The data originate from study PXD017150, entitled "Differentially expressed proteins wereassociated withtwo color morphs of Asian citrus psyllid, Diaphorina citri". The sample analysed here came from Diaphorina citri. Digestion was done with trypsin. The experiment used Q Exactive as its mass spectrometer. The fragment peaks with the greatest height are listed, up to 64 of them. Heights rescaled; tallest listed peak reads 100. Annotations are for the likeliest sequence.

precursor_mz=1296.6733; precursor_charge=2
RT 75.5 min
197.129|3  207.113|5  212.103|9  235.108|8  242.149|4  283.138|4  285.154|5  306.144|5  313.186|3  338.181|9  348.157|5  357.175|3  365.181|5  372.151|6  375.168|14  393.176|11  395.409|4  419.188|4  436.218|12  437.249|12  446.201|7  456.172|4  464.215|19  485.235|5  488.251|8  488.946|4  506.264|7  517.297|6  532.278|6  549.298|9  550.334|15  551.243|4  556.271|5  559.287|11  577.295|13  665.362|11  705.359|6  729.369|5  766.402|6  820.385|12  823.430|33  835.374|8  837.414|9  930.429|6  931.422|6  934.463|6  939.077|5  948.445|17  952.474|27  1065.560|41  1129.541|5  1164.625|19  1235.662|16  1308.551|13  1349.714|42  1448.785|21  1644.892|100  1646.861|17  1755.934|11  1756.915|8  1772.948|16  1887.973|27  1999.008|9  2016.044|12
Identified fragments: 197.129 [int PV], 207.113 [int AY-CO], 212.103 [b3-H2O], 235.108 [int AY], 242.149 [int LQ], 285.154 [int VNA], 306.144 [int AYA], 313.186 [int ALQ], 338.181 [y2], 357.175 [int LQD], 365.181 [a4], 372.151 [int QDQ], 375.168 [b4-H2O], 393.176 [b4], 436.218 [a5], 437.249 [y3], 446.201 [b5-H2O], 464.215 [b5], 485.235 [int LQDQ], 550.334 [y4], 559.287 [b6-H2O], 577.295 [b6], 665.362 [y5], 705.359 [b7], 766.402 [y6], 820.385 [b8], 823.430 [y7], 930.429 [b9-H2O], 931.422 [b9-NH3], 934.463 [y8-H2O], 948.445 [b9], 952.474 [y8], 1065.560 [y9], 1164.625 [y10], 1235.662 [y11], 1349.714 [y12], 1448.785 [y13], 1644.892 [y15], 1755.934 [y16-NH3], 1772.948 [y16], 1887.973 [y17], 1999.008 [y18-NH3], 2016.044 [y18]
Peptide matches:
1) ASAYALQDQPVVNAVIEGTDIVYR	99%
Monoisotopic mass: 2591.3231 Da | Precursor mass error: +3.4 ppm | Backbone bonds with an ion: 18 of 23 | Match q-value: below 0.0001 | Protein match: Dihydrolipoyllysine-residue succinyltransferase component of 2-oxoglutarate dehydrogenase complex, mitochondrial (LOC103518495, A0A3Q0JCA7) | Location: 157-180 | Protein's organism: Diaphorina citri | Neutral mass: 2591.332 Da | Order not shown by the fragments: A1-Y4, P10-V11, Y23-R24